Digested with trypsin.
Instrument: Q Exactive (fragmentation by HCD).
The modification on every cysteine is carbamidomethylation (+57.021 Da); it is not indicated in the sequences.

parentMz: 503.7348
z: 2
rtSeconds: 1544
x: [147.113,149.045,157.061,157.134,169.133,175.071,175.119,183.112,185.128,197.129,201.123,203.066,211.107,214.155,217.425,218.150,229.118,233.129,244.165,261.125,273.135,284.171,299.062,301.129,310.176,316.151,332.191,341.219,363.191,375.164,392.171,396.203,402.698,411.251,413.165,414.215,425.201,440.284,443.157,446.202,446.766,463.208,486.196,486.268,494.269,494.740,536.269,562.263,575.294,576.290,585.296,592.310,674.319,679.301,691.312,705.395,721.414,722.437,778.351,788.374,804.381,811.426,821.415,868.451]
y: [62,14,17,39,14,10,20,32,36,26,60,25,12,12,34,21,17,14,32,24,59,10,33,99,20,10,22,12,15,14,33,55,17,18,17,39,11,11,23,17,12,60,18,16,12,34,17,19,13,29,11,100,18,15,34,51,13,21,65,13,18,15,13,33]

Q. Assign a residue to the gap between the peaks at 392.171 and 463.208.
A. The match is alanine (A): gap 71.037, residue mass 71.037.

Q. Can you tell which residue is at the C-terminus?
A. Residue: arginine (R).

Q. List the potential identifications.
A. {"EVSDLAGCR": "99%"}

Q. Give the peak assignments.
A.
y1+ 175.119
y3+ 392.171
y4+ 463.208
y5+ 576.290
y7+ 778.351
b2+ 229.118
b3+ 316.151
b2-H2O+ 211.107
b4-H2O+ 413.165
a2+ 201.123

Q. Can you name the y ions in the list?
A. y1, y3, y4, y5 and y7.

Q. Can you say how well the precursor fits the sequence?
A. We calculate m/z 503.7347, so the error is +0.1 ppm.

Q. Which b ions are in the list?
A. b2 and b3.